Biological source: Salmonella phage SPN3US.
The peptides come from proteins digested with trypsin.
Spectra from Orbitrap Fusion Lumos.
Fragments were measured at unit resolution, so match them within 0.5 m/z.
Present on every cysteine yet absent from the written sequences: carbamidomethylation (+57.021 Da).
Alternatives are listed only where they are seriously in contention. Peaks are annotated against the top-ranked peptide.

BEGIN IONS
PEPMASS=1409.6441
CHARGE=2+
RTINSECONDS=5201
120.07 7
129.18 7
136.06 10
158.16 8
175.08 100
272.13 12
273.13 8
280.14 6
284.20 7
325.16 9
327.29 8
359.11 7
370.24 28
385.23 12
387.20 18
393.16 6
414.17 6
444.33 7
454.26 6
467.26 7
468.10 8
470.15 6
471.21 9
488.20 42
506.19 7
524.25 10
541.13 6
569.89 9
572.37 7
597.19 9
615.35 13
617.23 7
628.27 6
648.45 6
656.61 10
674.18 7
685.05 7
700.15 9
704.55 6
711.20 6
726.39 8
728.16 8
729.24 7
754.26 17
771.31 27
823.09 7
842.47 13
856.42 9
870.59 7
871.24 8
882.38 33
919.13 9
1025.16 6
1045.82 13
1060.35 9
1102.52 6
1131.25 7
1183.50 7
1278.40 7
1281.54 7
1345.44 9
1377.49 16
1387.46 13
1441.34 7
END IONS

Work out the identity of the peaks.
mz,ion
175.08,y1 +R
387.20,y3 +PD
488.20,y4 +T
617.23,y5 +E
674.18,y6 +G
771.31,y7 +P
842.47,y8 +A
1060.35,y10 +AF
1278.40,y12 +FA
1377.49,y13 +V
882.38,y16^2+ +RDD
1045.82,y19^2+ +PTE
1102.52,y20^2+ +I
468.10,b4
615.35,b5 +F
728.16,b6 +I
158.16,y1-NH3
272.13,y2-H2O
370.24,y3-NH3
470.15,y4-H2O
471.21,y4-NH3
754.26,y7-NH3
597.19,b5-H2O
711.20,b6-NH3
280.14,a3
700.15,a6
1183.50,a10
120.07,imm(F)
136.06,imm(Y)

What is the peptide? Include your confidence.
GSYCFIPTERDDVFAAFAPGETPDR
Conf.: firm

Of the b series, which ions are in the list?
b4, b5 and b6.